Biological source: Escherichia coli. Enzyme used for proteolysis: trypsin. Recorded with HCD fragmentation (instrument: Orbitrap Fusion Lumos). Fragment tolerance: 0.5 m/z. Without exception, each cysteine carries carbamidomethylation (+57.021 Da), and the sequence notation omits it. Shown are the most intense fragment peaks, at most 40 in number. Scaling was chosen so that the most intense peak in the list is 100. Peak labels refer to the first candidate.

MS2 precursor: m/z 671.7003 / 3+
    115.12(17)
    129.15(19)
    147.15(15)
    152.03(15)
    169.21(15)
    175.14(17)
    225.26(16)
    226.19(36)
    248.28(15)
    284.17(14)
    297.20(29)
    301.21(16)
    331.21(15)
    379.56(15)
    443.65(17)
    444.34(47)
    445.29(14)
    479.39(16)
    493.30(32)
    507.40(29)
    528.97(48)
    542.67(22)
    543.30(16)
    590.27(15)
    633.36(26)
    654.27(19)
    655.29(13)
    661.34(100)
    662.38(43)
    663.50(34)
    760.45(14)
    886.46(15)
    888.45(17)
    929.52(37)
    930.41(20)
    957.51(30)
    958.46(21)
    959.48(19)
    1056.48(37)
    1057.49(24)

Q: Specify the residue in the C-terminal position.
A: Lysine, K.

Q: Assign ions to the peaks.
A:
y1 +K 147.15
y2 +T 248.28
y4 +PV 444.34
y7 +NTT 760.45
y8 +Q 888.45
y9 +A 959.48
y10 +P 1056.48
y10++ 528.97
b2 +AP 169.21
b5 +RPA 493.30
b6 +P 590.27
b7 +A 661.34
b7++ 331.21
b9 +PQ 886.46
b9++ 443.65
b10 +A 957.51
b10++ 479.39
y1-H2O 129.15
a3 297.20
a7 633.36
y4 M+1 445.29
b7 M+1 662.38
b10 M+1 958.46
y10 M+1 1057.49

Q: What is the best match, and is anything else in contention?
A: APRPAPAPQAPAQNTTPVTK, probability 0.99

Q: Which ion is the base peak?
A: m/z 661.34 corresponds to b7, i.e. the first 7 residues (APRPAPA), charge 1+.

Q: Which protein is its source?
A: Septum site-determining protein MinC (minC, Q8XDN0), residues 105 to 124.

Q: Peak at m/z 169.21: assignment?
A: Identity of m/z 169.21: b2 - the first 2 residues (AP), charge 1+.